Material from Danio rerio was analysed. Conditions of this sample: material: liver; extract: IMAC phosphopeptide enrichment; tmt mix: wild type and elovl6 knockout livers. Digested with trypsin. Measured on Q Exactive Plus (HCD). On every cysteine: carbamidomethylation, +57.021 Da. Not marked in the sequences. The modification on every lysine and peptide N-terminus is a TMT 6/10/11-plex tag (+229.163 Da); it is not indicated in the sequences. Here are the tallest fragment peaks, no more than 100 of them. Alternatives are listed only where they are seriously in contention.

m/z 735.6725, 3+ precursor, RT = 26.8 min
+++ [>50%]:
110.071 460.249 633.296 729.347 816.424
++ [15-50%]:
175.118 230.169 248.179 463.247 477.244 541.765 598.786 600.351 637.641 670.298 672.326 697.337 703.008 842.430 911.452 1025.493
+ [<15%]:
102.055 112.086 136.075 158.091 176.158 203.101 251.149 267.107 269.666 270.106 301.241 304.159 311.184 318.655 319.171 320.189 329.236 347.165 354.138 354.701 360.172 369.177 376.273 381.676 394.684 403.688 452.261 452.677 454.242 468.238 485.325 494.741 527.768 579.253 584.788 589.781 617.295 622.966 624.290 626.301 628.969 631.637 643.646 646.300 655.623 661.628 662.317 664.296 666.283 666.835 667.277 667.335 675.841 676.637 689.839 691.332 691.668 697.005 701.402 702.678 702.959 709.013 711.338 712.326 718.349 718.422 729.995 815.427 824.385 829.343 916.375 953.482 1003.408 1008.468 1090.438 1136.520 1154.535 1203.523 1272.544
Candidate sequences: {"VGVDTDHENS[Phospho]IGPDGVER": "99%"}
Modified residues: phosphorylation on S10 | Chemical formula: C85[13C]4H143N25[15N]O37P | Monoisotopic mass: 2203.9950 Da | Mass error: +0.3 ppm | Cleavages seen: 14 of 17 | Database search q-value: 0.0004 | Source protein: Sodium/hydrogen exchanger (slc9a6a, F1QSJ6) | Protein positions: 528-545 | Residues whose order the peaks leave open: G2-V3, P13-D14, G15-V16
Annotated peaks: y1 = 175.118, y2 = 304.159, y4 = 460.249, y6 = 672.326, y7 = 729.347, y8 = 842.430, b1 = 329.236, b3 = 485.325, b4 = 600.351, b5 = 701.402, b6 = 816.424, b7 = 953.482, b7(2+) = 477.244, b8(2+) = 541.765, b9(2+) = 598.786, y1-17 = 158.091, y7-18 = 711.338, y7-17 = 712.326, y9-98 = 911.452, y10-98 = 1025.493, y11-98 = 1154.535, y12-98(2+) = 646.300, b7-18(2+) = 468.238, b9-18(2+) = 589.781, b10-98(2+) = 633.296, b11-98(2+) = 689.839, b12-98(2+) = 718.349, b14-98(2+) = 824.385, a1 = 301.241, precursor-98(3+) = 703.008, precursor-17(3+) = 729.995, HE internal = 267.107, GPD internal = 270.106, TDH internal = 354.138, PDGV internal = 369.177, imm. E = 102.055, imm. H = 110.071, imm. R-17 = 112.086, cleaved tag = 230.169